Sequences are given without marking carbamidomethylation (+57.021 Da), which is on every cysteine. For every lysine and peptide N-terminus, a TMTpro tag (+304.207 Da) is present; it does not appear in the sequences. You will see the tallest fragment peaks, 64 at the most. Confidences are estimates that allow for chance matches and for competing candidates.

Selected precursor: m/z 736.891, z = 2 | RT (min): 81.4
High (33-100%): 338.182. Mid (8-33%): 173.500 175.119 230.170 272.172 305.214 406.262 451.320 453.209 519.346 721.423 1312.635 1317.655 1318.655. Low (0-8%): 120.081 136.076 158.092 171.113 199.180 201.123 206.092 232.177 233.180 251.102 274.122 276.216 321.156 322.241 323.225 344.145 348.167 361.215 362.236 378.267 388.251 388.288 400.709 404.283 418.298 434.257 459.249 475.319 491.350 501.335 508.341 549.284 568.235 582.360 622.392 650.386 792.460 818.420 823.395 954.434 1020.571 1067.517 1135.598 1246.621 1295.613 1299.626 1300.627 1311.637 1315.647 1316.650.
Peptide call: TLMAALDDYR
Confidence in the match: 99%
Formula: C58[13C]7H106N14[15N]2O20S
Monoisotopic mass: 1471.7666 Da
Share of listed intensity explained: 59%
Bond coverage: 9 of 9
Source protein: Rho family-interacting cell polarization regulator 1 (Ripor1, Q4FZU8)
Residues the ladder does not order: none
Peak assignments:
- 136.076: Imm-Y
- 158.092: y1-NH3
- 175.119: y1
- 274.122: int. MAA
- 305.214: whole tag
- 321.156: y2-NH3
- 338.182: y2
- 344.145: int. LDD
- 378.267: a1
- 406.262: b1
- 453.209: y3
- 491.350: a2
- 501.335: b2-H2O
- 519.346: b2
- 568.235: y4
- 622.392: a3
- 650.386: b3
- 721.423: b4
- 792.460: b5
- 823.395: y7
- 954.434: y8
- 1020.571: b7
- 1067.517: y9
- 1135.598: b8

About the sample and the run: The sample was obtained from Rattus norvegicus. Experimental condition: material: whole brain. Digested with trypsin. MS instrument: Orbitrap Fusion | fragmentation: HCD.